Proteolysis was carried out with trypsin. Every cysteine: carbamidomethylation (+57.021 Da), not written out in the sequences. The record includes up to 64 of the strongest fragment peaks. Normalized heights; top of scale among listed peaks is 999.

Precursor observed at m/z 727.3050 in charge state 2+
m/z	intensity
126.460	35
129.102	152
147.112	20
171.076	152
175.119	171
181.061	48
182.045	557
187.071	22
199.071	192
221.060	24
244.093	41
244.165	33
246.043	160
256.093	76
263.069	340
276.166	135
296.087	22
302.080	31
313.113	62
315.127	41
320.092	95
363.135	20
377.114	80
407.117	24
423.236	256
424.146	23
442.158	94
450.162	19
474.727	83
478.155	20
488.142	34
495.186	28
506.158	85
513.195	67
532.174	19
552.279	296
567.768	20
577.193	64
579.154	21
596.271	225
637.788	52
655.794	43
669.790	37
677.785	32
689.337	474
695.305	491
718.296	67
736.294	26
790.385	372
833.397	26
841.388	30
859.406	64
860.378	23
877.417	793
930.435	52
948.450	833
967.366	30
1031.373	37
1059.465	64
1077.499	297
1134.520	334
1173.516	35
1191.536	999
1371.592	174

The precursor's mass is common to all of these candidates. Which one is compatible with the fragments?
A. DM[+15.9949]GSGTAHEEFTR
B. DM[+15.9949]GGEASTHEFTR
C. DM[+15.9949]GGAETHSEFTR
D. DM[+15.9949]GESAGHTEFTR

Result: B, DM[+15.9949]GGEASTHEFTR.

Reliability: 0.99
Matched peaks:
mz,ion
175.119,y1
276.166,y2
423.236,y3
552.279,y4
689.337,y5
790.385,y6
877.417,y7
948.450,y8
474.727,y8++
1077.499,y9
1134.520,y10
567.768,y10++
1191.536,y11
596.271,y11++
669.790,y12++
263.069,b2
320.092,b3
377.114,b4
506.158,b5
577.193,b6
1031.373,b10
859.406,y7-H2O
930.435,y8-H2O
1173.516,y11-H2O
637.788,y12-CH4SO++
199.071,b2-CH4SO
256.093,b3-CH4SO
302.080,b3-H2O
313.113,b4-CH4SO
442.158,b5-CH4SO
488.142,b5-H2O
513.195,b6-CH4SO
695.305,precursor-CH4SO++
718.296,precursor-H2O++
187.071,int(GE)
244.093,int(GGE)
315.127,int(GGEA)